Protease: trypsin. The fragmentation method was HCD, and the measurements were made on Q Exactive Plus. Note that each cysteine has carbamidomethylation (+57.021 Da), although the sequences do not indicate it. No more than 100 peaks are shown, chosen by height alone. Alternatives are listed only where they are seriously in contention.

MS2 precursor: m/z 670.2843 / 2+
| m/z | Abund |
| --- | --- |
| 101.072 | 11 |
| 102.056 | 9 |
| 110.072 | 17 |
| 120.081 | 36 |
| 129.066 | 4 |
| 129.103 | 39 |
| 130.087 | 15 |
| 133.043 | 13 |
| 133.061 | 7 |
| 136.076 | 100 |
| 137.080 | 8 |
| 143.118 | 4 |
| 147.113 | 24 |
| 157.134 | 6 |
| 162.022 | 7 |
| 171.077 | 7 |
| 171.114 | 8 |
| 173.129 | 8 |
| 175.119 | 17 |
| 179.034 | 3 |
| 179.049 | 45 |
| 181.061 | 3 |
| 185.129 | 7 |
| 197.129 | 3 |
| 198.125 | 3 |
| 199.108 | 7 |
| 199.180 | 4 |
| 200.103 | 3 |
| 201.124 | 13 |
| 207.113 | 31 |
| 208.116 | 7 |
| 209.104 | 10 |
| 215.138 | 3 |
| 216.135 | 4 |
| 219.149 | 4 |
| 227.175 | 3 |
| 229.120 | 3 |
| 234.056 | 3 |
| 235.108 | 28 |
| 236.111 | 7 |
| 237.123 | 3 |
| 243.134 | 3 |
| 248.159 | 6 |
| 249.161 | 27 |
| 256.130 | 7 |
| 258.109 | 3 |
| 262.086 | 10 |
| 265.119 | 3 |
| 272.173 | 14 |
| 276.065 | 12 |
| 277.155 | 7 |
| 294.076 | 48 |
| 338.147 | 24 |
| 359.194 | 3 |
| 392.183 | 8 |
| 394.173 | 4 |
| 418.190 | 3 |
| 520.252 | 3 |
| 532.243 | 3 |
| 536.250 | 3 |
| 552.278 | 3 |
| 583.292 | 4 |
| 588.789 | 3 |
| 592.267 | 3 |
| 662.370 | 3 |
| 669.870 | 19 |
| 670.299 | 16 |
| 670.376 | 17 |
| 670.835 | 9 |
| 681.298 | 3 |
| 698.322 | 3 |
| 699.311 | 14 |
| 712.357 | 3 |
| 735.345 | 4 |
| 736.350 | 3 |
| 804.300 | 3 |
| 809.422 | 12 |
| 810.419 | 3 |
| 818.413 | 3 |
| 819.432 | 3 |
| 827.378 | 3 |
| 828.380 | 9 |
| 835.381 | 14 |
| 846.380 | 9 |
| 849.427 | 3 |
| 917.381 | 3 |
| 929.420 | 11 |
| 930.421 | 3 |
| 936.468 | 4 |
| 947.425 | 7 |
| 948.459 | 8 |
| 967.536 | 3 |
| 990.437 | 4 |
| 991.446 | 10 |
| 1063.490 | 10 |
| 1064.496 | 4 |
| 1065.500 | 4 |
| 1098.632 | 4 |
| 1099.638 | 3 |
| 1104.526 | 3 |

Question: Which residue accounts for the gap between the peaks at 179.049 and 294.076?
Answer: Observed 115.027, residue mass 115.027, matched to aspartate (D).

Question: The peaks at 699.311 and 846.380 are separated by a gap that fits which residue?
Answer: The interval measures 147.069 and matches phenylalanine (F), residue mass 147.068.

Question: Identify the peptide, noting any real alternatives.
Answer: AHEPTYFTVDC
Assignment confidence: high, 99%

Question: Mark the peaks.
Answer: immonium E at 102.056, immonium H at 110.072, immonium F at 120.081, immonium C(cam) at 133.043, immonium Y at 136.076, immonium Y isotope at 137.080, y1+ at 179.049, b2+ at 209.104, y2-H2O+ at 276.065, y2+ at 294.076, b3+ at 338.147, b5+ at 536.250, b6-H2O+ at 681.298, b6+ at 699.311, b7+ at 846.380, b8-H2O+ at 929.420, b8-H2O+ isotope at 930.421, b8+ at 947.425